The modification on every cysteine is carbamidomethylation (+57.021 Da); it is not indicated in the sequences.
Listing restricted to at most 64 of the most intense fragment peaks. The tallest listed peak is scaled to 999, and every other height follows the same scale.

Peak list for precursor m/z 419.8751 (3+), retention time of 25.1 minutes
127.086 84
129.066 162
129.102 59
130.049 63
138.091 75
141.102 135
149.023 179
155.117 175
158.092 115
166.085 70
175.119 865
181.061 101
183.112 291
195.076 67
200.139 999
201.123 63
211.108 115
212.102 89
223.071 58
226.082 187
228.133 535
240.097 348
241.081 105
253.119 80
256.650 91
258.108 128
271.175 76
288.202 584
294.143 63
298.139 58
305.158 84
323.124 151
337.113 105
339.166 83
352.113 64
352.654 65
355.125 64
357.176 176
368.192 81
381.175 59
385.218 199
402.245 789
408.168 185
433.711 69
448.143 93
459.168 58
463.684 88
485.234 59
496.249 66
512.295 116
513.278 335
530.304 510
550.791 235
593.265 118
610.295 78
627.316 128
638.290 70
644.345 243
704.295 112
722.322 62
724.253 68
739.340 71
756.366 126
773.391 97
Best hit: NLEQENQNLR, near certain
Elemental formula: C50H84N18O20
Share of listed intensity explained: 61%
Cleavages seen: 8 of 9
Residues the ladder does not order: N1-L2
Interpreted peaks: 175.119 (y1), 288.202 (y2), 402.245 (y3), 530.304 (y4), 644.345 (y5), 773.391 (y6), 228.133 (b2), 357.176 (b3), 485.234 (b4), 158.092 (y1-NH3), 271.175 (y2-NH3), 385.218 (y3-NH3), 512.295 (y4-H2O), 513.278 (y4-NH3), 627.316 (y5-NH3), 756.366 (y6-NH3), 211.108 (b2-NH3), 339.166 (b3-H2O), 200.139 (a2), 240.097 (int(EQ-H2O)), 258.108 (int(EQ))

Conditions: The sample analysed here came from Homo sapiens. Digestion protease: trypsin. Fragmentation type: HCD.